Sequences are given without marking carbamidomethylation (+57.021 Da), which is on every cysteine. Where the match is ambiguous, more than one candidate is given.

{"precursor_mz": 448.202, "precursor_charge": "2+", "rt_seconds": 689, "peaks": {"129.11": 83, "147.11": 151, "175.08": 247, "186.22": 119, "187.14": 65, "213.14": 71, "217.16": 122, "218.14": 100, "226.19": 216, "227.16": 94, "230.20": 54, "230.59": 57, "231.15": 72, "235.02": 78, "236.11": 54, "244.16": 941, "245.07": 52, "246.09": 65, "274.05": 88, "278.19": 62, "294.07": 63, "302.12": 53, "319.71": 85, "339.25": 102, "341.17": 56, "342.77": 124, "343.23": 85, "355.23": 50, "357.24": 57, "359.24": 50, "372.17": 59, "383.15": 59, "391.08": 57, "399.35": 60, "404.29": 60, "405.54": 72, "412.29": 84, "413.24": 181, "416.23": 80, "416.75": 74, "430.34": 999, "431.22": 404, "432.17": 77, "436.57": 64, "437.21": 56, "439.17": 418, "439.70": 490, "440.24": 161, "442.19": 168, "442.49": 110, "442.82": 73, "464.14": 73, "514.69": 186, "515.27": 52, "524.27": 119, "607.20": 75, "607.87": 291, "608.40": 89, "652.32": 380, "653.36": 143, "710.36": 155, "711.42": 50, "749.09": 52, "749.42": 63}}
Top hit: DQQM[+15.9949]VMK
Match confidence: more likely than not
Next best: DQQMVM[+15.9949]K (less likely)
Taxon: Prymnesium parvum
Neutral mass: 894.389 Da
Peak identities under the best match:
147.11: y1
278.19: y2
524.27: y4
652.32: y5
244.16: b2
372.17: b3
749.42: b6
129.11: y1-H2O
359.24: y3-H2O
226.19: b2-H2O
355.23: b3-NH3
439.17: parent-H2O^2+
653.36: y5 M+1

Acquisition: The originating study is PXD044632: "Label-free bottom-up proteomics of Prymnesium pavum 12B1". Sample source (organism): Prymnesium parvum. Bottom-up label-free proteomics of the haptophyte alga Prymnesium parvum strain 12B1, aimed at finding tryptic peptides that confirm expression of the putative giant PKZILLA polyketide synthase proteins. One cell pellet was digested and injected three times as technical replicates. Conditions of this sample: strain: 12B1; material: lyophilized cell pellet; extract: tryptic peptides (urea/SDS lysate). Digestion enzyme: trypsin. Fragmentation was carried out by CID, with Orbitrap Fusion as the instrument. Fragment masses are of low resolution, good to about 0.5 m/z.